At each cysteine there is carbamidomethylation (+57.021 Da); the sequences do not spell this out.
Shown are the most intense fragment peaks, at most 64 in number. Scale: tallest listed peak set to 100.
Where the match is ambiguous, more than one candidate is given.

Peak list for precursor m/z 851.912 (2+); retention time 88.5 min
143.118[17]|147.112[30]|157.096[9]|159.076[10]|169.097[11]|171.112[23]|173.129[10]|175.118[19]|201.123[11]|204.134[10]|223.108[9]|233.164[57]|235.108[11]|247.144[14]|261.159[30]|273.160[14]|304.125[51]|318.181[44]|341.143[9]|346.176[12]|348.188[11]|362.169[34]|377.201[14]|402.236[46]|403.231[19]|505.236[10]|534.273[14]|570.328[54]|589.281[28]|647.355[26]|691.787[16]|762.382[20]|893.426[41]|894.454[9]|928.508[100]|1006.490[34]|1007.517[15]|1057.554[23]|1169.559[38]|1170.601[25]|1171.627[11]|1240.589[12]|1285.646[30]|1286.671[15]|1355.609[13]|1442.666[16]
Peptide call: LFSN[Deamidated]AYLMDLGGCIK
Est. probability: 98%
Modified residues: deamidation on N4; Calculated mass: 1701.8106 Da; Share of listed intensity explained: 32%; Bond coverage: 9 of 14; Protein: Aldehyde dehydrogenase 1A1 (ALDH1A1, P48644); Organism: Bos taurus
Fragment assignments: 147.11 = y_1, 233.16 = a_2, 261.16 = b_2, 348.19 = b_3, 534.27 = y_5, 647.36 = y_6, 762.38 = y_7, 893.43 = y_8, 1006.49 = y_9, 1169.56 = b_10, 1240.59 = y_11, 1355.61 = y_12, 1442.67 = y_13

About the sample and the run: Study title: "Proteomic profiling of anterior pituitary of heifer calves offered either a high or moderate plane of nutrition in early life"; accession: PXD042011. This one is from Bos taurus. Conditions of this sample: material: anterior pituitary; time: 21 weeks of age. Digestion was done with trypsin. Acquisition details: instrument Q Exactive HF, fragmentation HCD.